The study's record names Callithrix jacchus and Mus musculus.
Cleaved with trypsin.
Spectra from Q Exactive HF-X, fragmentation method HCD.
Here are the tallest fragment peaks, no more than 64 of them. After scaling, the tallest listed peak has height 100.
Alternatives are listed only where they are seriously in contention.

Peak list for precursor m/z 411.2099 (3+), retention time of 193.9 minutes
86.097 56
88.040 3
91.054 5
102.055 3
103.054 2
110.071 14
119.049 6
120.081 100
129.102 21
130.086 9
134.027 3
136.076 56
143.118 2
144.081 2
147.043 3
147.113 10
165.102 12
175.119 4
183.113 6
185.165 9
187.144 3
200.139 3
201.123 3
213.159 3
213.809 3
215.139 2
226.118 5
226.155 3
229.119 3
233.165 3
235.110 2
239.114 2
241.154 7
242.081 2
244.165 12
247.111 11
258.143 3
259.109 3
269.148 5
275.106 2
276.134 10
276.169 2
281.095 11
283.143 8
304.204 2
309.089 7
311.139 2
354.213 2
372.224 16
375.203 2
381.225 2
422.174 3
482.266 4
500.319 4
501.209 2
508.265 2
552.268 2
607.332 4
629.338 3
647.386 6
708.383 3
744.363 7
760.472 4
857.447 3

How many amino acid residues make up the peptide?
Length: 9 residues.

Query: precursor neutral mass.
Evaluating 3 × (m/z − 1.00728) gives 1230.608 Da.

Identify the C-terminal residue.
Lysine, symbol K.

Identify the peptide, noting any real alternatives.
YFC[Carboxymethyl]LFKPQK
Probability: 99%

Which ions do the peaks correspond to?
imm(F) at 120.08, imm(Y) at 136.08, imm(L/I) at 86.10, y1-H2O at 129.10, y3 at 372.22, int. C[Carboxymethyl]L-CO at 247.11, int. FC[Carboxymethyl]-CO at 281.10, y1 at 147.11, y1-NH3 at 130.09, a2 at 283.14, int. FC[Carboxymethyl] at 309.09, y5 at 647.39, int. PQ at 226.12, y6 at 760.47, y4 at 500.32, y2-NH3 at 258.14, int. KP at 226.16, int. FC[Carboxymethyl]L at 422.17, int. C[Carboxymethyl]L at 275.11, int. FK at 276.17, y3-H2O at 354.21, b2 at 311.14
Probably mixed in: FQVLDFTHPK, charge 3, m/z 411.22; its peaks: y2 at 244.17, b2 at 276.13, b3 at 375.20, y3 at 381.23, y5 at 629.34, y6 at 744.36, y7 at 857.45